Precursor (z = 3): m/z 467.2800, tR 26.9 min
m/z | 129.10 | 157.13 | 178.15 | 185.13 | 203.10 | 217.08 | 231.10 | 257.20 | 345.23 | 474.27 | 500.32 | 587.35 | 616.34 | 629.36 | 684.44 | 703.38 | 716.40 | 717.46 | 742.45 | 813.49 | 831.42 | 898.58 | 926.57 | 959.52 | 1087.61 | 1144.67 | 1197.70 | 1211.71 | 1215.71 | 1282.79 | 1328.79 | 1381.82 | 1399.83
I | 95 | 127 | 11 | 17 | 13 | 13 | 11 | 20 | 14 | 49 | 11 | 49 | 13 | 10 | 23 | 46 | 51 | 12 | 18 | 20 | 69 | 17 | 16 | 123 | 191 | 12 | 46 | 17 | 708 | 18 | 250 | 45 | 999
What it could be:
- AIKKKDELERVA (99%)
Chemical formula: C61H110N18O19
Error: -0.9 ppm
Share of listed intensity explained: 90%
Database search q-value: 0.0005
Protein: Small ribosomal subunit protein uS7 (RPS5, P46782)
Protein positions: 189-200
Observed mass: 1398.818 Da
Identified fragments:
157.13,a2
185.13,b2
257.20,internal KK
345.23,y3
474.27,y4
500.32,internal KKKD
587.35,y5
684.44,b6
716.40,y6
813.49,b7
831.42,y7
898.58,a8
926.57,b8
959.52,y8
1087.61,y9
1197.70,y10-H2O
1211.71,b10
1215.71,y10
1328.79,y11
1399.83,prec

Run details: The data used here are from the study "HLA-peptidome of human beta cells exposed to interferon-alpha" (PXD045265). Source species: Homo sapiens. The peptides were not produced by a protease digestion step. Acquisition instrument: Q Exactive HF.